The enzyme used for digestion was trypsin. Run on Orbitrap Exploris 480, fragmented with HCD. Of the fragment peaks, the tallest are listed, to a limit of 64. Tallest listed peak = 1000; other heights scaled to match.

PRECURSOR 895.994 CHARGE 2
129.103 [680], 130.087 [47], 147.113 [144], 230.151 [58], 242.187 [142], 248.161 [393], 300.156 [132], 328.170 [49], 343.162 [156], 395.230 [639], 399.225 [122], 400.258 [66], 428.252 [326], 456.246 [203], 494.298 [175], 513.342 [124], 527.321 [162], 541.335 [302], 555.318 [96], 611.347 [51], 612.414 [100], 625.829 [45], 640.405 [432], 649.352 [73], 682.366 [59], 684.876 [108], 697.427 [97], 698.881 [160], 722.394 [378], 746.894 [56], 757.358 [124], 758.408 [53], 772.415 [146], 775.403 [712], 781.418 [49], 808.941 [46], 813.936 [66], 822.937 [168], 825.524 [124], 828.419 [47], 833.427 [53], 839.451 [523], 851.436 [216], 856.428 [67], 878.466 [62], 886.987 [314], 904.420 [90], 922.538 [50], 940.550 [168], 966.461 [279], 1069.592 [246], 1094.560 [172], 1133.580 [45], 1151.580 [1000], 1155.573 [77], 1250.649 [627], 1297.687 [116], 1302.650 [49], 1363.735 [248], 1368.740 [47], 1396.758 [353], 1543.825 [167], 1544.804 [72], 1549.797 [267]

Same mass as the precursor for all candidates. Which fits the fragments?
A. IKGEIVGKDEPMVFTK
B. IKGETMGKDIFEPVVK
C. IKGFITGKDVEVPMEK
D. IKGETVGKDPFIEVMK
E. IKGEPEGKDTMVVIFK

A fits best. Series b and y, matched ions: 32 for A, 10 for B, 8 for C, 10 for D and 10 for E.

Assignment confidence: 0.99
Interpreted peaks: y1-H2O (129.103), y1-NH3 (130.087), y1 (147.113), y2-H2O (230.151), b2 (242.187), y2 (248.161), int GEI (300.156), int PMV (328.170), y3 (395.230), int GEIV (399.225), a4 (400.258), b4 (428.252), y4 (494.298), a5 (513.342), b5 (541.335), a6 (612.414), y11 2+ (625.829), b6 (640.405), b12 2+ (649.352), y12 2+ (682.366), b7 (697.427), b13 2+ (698.881), y6 (722.394), y13 2+ (746.894), b14 2+ (772.415), y14 2+ (775.403), b15-H2O 2+ (813.936), b15 2+ (822.937), b8 (825.524), y7-H2O (833.427), y15 2+ (839.451), y7 (851.436), p-H2O 2+ (886.987), b9-H2O (922.538), b9 (940.550), y8 (966.461), b10 (1069.592), y9 (1094.560), y10-H2O (1133.580), y10 (1151.580), y11 (1250.649), b12 (1297.687), y12 (1363.735), b13 (1396.758), b14 (1543.825), y14 (1549.797)